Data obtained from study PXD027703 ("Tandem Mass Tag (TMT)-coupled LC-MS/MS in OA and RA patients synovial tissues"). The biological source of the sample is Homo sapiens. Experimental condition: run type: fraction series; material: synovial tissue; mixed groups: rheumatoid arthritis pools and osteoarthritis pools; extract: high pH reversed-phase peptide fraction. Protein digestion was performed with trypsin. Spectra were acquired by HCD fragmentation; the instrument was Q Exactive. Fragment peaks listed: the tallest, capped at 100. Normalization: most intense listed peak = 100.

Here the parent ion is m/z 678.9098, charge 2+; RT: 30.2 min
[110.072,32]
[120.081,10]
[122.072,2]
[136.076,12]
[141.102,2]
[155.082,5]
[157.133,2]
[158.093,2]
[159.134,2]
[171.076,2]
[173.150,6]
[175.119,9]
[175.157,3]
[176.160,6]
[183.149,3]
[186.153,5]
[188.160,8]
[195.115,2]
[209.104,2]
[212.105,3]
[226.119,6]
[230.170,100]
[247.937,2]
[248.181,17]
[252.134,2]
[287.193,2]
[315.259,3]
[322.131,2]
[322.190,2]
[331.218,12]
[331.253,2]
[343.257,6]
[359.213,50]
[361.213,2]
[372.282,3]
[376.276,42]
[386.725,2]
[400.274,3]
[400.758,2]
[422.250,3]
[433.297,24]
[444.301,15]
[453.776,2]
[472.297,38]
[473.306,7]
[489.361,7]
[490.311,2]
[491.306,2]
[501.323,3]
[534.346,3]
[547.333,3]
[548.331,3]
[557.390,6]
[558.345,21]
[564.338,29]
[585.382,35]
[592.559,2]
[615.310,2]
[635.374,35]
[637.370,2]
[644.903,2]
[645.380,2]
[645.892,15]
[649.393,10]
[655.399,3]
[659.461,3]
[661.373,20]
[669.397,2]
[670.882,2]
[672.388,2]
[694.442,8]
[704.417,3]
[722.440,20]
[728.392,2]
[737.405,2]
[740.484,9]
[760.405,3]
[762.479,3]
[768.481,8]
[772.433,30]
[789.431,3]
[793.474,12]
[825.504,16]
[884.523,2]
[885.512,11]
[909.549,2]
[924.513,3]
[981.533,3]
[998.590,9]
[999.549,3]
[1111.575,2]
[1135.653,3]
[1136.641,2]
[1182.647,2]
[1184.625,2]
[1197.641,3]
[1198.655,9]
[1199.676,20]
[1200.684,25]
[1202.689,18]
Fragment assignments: {"376.276": "y1", "433.297": "y2", "564.338": "y3", "635.374": "y4", "772.433": "y5", "386.725": "y5++", "885.512": "y6", "998.590": "y7", "359.213": "b1", "472.297": "b2", "585.382": "b3", "722.440": "b4", "793.474": "b5", "924.513": "b6", "981.533": "b7", "331.218": "a1", "444.301": "a2", "557.390": "a3", "694.442": "a4", "209.104": "internal HA", "322.190": "internal LHA", "110.072": "H immonium", "230.170": "intact tag"}
Candidate sequences:
1. (tmt)-EILHAMGK(tmt) (firm, 99%)
Molecular formula: C55[13C]8H107N13[15N]2O15S | Theoretical neutral mass: 1355.8001 Da | Error: +3.7 ppm | Bonds covered: 7 of 7 | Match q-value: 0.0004 | Protein: Amine oxidase [flavin-containing] B (MAOB, P27338) | Taxon: Homo sapiens | Residues whose order the peaks leave open: none